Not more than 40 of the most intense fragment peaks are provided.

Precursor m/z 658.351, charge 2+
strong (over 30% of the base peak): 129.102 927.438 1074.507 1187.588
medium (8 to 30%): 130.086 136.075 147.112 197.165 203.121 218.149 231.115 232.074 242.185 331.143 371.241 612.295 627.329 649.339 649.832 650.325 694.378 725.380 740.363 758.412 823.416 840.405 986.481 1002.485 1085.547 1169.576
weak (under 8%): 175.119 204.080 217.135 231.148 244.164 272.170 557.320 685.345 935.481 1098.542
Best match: KLFSDLGSSYAK (prob. 99%)
Calculated mass: 1314.6820 Da
Bonds covered: 9 of 11
Source protein: Protein FAM3D (FAM3D, Q96BQ1)
Taxon: Homo sapiens
Measured neutral mass: 1314.687 Da
Order not shown by the fragments: G7-S9
Matched peaks: 147.112 (y1) | 218.149 (y2) | 612.295 (y6) | 725.380 (y7) | 840.405 (y8) | 927.438 (y9) | 1074.507 (y10) | 1187.588 (y11) | 242.185 (b2) | 935.481 (b9) | 1098.542 (b10) | 1169.576 (b11) | 129.102 (y1-H2O) | 130.086 (y1-NH3) | 371.241 (b3-H2O) | 649.339 (precursor-H2O++) | 649.832 (precursor-NH3++) | 136.075 (immonium Y)

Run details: The biological source of the sample is Homo sapiens. Experimental condition: material: colon biopsy tissue; clinical group: severe ulcerative colitis; treatment: none (no infliximab history). The protease here was trypsin. The mass spectrometer used was Orbitrap Exploris 480, with HCD as the fragmentation method.